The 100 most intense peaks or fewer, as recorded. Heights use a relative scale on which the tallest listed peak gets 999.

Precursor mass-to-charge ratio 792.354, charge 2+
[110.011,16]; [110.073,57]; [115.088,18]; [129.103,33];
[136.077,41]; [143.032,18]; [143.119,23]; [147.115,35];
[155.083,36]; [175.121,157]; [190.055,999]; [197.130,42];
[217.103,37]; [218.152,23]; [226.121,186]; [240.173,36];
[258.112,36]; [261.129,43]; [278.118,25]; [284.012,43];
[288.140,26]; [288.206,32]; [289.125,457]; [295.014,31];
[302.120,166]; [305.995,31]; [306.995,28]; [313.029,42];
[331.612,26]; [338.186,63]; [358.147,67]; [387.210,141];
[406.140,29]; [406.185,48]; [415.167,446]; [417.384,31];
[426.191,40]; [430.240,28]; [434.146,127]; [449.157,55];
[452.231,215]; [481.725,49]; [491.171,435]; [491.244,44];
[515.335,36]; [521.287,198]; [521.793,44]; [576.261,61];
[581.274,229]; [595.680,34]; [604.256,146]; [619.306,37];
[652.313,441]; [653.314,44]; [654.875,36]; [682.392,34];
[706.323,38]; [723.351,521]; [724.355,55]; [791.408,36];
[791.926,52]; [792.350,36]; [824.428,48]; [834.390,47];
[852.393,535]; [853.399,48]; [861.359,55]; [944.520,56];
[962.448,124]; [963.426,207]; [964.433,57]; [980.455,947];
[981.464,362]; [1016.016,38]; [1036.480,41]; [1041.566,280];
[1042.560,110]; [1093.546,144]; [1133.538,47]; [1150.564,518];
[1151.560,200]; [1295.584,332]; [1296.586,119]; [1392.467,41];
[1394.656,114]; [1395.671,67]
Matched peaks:
175.12 y(1) +R
338.19 y(2) +Y
452.23 y(3) +N
581.27 y(4) +E
652.31 y(5) +A
723.35 y(6) +A
852.39 y(7) +E
980.46 y(8) +Q
1093.55 y(9) +I
1150.56 y(10) +G
604.26 b(5)
861.36 b(7) +QE
706.32 y(6)-NH3
834.39 y(7)-H2O
962.45 y(8)-H2O
963.43 y(8)-NH3
481.73 y(8)-H2O^2
1133.54 y(10)-NH3
258.11 int QE
278.12 int NY
136.08 imm Y
653.31 y(5) 13C
724.36 y(6) 13C
853.40 y(7) 13C
964.43 y(8)-NH3 13C
981.46 y(8) 13C
1151.56 y(10) 13C
Candidate sequences:
* [+43.0058]-MVC[+57.0215]GIQEAAENYR (confident)
Modifications: carbamylation on the N-terminus and carbamidomethylation on C3; Chemical formula: C64H102N20O23S2; Calculated mass: 1582.6868 Da; Share of listed intensity explained: 48%; Bonds covered: 10 of 12; From protein: Probable E3 ubiquitin-protein ligase TRIML2 (TRIML2, Q8N7C3); Organism: Homo sapiens; Order not shown by the fragments: M1-C3

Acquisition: The sample comes from Homo sapiens. Peptide fragmentation: HCD.